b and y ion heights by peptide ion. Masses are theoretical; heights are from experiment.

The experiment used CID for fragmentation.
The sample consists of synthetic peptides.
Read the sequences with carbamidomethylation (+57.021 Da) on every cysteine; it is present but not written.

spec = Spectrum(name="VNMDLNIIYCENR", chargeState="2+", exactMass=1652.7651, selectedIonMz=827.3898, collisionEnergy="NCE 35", mz=np.array([289.162, 345.159, 418.204, 460.186, 573.270, 578.235, 655.314, 687.313, 720.834, 741.298, 777.856, 800.397, 854.383, 913.481, 967.467, 1076.544, 1081.510, 1194.594, 1236.575, 1309.620, 1365.618, 1440.661, 1479.661]), abundance=np.array([0.04, 0.02, 0.07, 0.04, 0.08, 0.42, 0.01, 0.09, 0.13, 1.00, 0.05, 0.40, 0.96, 0.29, 0.25, 0.17, 0.37, 0.11, 0.05, 0.10, 0.05, 0.07, 0.04]), ion=["y2", "b3", "y3", "b4", "b5", "y4", "y10^2", "b6", "y11^2", "y5", "y12^2", "b7", "y6", "b8", "y7", "b9", "y8", "y9", "b10", "y10", "b11", "y11", "b12"])

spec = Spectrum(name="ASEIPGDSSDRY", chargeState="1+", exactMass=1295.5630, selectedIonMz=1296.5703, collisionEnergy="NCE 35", mz=np.array([453.209, 540.241, 627.273, 742.300, 799.322, 844.368, 896.374, 1009.458, 1115.496, 1138.501, 1225.533]), abundance=np.array([0.02, 0.03, 1.00, 0.03, 0.03, 0.01, 0.19, 0.67, 0.13, 0.04, 0.03]), ion=["y3", "y4", "y5", "y6", "y7", "b9", "y8", "y9", "b11", "y10", "y11"])

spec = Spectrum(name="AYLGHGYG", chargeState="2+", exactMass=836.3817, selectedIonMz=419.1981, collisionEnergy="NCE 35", mz=np.array([235.108, 302.148, 348.192, 381.682, 383.680, 405.213, 433.183, 490.204, 542.272, 603.289, 762.357, 766.352]), abundance=np.array([0.40, 0.09, 0.11, 0.16, 0.07, 0.01, 0.02, 0.30, 0.02, 1.00, 0.04, 0.02]), ion=["b2", "y6^2", "b3", "b7^2", "y7^2", "b4", "y4", "y5", "b5", "y6", "b7", "y7"])

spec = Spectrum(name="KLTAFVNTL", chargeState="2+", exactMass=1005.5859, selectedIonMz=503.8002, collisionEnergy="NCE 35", mz=np.array([233.150, 242.186, 343.234, 347.193, 414.271, 438.253, 446.261, 561.340, 593.329, 660.408, 664.366, 765.414, 774.451, 875.499]), abundance=np.array([0.13, 0.03, 0.08, 0.18, 0.11, 1.00, 0.26, 0.34, 0.08, 0.34, 0.05, 0.03, 0.20, 0.20]), ion=["y2", "b2", "b3", "y3", "b4", "b8^2", "y4", "b5", "y5", "b6", "y6", "y7", "b7", "b8"])

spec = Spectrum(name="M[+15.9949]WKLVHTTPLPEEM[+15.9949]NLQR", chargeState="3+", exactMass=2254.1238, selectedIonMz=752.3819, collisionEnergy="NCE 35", mz=np.array([303.178, 334.122, 339.174, 403.695, 406.218, 416.262, 456.742, 468.216, 507.266, 516.743, 530.305, 555.792, 573.285, 575.301, 612.334, 621.811, 660.860, 672.335, 674.369, 677.340, 722.859, 725.382, 789.903, 791.388, 806.383, 811.428, 840.922, 863.421, 897.464, 912.476, 920.442, 935.425, 961.512, 976.984, 1013.524, 1032.478, 1041.013, 1054.552, 1110.576, 1145.562, 1223.661, 1242.615, 1343.662]), abundance=np.array([0.01, 0.04, 0.03, 0.03, 0.06, 0.04, 0.10, 0.01, 0.22, 0.75, 0.07, 0.06, 0.06, 0.04, 0.59, 0.55, 0.06, 0.10, 0.16, 0.16, 0.22, 0.55, 0.14, 0.10, 0.14, 0.14, 0.04, 0.06, 0.07, 0.12, 0.04, 0.12, 0.13, 0.06, 0.42, 1.00, 0.09, 0.10, 0.01, 0.03, 0.17, 0.42, 0.01]), ion=["y2", "b2", "y5^2", "y6^2", "b6^2", "y3", "b7^2", "y7^2", "b8^2", "y8^2", "y4", "b9^2", "y9^2", "b4", "b10^2", "y10^2", "b11^2", "y11^2", "b5", "y5", "y12^2", "b12^2", "b13^2", "y13^2", "y6", "b6", "y14^2", "b14^2", "y15^2", "b7", "b15^2", "y7", "y16^2", "b16^2", "b8", "y8", "b17^2", "y17^2", "b9", "y9", "b10", "y10", "y11"])